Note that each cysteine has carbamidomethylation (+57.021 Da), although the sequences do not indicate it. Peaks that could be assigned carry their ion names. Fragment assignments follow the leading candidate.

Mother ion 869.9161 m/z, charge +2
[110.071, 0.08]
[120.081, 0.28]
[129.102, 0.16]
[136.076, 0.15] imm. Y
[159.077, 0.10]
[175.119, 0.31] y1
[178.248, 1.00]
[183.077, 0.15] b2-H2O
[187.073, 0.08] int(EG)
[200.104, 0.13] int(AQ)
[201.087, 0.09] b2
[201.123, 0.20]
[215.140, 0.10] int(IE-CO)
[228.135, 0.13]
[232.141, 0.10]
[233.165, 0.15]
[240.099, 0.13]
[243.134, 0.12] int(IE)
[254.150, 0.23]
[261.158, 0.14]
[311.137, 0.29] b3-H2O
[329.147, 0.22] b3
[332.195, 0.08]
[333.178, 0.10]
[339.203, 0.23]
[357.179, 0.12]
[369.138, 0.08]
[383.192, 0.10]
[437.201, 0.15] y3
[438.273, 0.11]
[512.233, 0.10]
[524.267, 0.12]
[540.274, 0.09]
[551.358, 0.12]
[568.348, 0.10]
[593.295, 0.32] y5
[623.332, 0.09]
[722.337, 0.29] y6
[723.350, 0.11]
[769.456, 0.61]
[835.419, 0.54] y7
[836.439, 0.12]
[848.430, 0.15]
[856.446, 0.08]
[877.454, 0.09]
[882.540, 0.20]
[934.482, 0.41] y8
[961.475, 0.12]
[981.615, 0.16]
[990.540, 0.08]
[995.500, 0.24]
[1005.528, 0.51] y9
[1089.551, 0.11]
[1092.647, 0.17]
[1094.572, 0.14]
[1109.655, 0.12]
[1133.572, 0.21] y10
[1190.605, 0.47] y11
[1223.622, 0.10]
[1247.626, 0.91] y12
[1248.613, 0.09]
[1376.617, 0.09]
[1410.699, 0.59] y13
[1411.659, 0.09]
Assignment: EAQYGGQAVIEGVMMR
Assignment confidence: 99%
Alternative assignments: none close
Precursor mass error: -0.1 ppm
Explained intensity: 46%
Cleavages seen: 12 of 15
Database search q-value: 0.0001
Measured neutral mass: 1737.818 Da
Another precursor seems to contribute: ASLEEVQVLPIQVANK, charge 2, m/z 869.49; its peaks: b2 = 159.077; y2 = 261.158; y3 = 332.195; y7 = 769.456; b8 = 856.446; y8 = 882.540; y9 = 981.615

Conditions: Sample: Moorella thermoacetica ATCC 39073. Sample details: strain: ATCC 39073. Protease: trypsin. Instrument: Orbitrap Fusion Lumos; fragmentation: HCD.